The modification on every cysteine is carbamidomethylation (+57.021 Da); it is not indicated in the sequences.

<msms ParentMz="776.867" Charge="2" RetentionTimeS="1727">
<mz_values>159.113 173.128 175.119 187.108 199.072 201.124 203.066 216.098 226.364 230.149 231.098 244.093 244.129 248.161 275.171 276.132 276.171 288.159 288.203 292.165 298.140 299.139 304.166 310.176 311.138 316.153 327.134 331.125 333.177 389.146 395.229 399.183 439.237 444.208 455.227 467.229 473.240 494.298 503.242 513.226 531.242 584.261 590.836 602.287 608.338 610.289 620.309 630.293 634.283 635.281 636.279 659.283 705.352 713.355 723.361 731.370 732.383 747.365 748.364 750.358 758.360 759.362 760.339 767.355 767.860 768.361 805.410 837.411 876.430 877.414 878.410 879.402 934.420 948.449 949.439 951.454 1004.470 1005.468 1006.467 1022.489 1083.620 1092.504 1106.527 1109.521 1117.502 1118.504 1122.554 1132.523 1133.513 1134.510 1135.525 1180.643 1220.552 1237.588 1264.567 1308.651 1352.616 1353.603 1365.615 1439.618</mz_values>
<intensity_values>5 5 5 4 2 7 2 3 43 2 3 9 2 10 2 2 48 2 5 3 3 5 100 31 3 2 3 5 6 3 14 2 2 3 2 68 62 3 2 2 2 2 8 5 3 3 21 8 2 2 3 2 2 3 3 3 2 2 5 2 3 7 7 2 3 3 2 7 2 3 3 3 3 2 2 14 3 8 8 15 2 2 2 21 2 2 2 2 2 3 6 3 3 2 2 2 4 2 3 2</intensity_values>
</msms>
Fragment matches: y8-18^2 = 467.229; y10 = 1109.521; y9 = 1022.489; y3 = 395.229; y8 = 951.454; y2 = 248.161; y9-17 M+1 = 1006.467; y9-17 = 1005.468; y7 = 837.411; b2 = 201.124; b6 = 602.287; int(SDQ) = 331.125; a2 = 173.128; y12 = 1352.616; y11-17 = 1220.552; parent-17^2 = 768.361; b4 = 444.208; parent-18^2 = 767.860; y5 = 608.338; y11-18^2 = 610.289; y4 = 494.298; y8-17 = 934.420; y6 = 723.361; b3-18 = 298.140; y9-18 = 1004.470; b3 = 316.153; y11 = 1237.588; y10-17 = 1092.504; y13 = 1439.618; b5 = 531.242; b5-18 = 513.226; y2-18 = 230.149; y6-18 = 705.352; b6-18 = 584.261; y9-17^2 = 503.242; a3 = 288.159
Call: LSDQSANNN(+0.98)NVFTK 0.70 or LSDQSANN(+0.98)NNVFTK 0.20 or LSDQSANNNN(+0.98)VFTK 0.05
Protein match: Tax1-binding protein 1 (TAX1BP1, Q86VP1)
Protein positions: 466-479
Species: Homo sapiens

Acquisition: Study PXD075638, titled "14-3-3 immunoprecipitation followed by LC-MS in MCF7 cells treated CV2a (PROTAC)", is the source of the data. The sample comes from Homo sapiens. Recorded for this sample: strain: MCF7; material: cells; extract: pan-14-3-3 immunoprecipitation. Proteins were proteolysed with trypsin. The measurements used Orbitrap Exploris 480 as the mass spectrometer and HCD for fragmentation.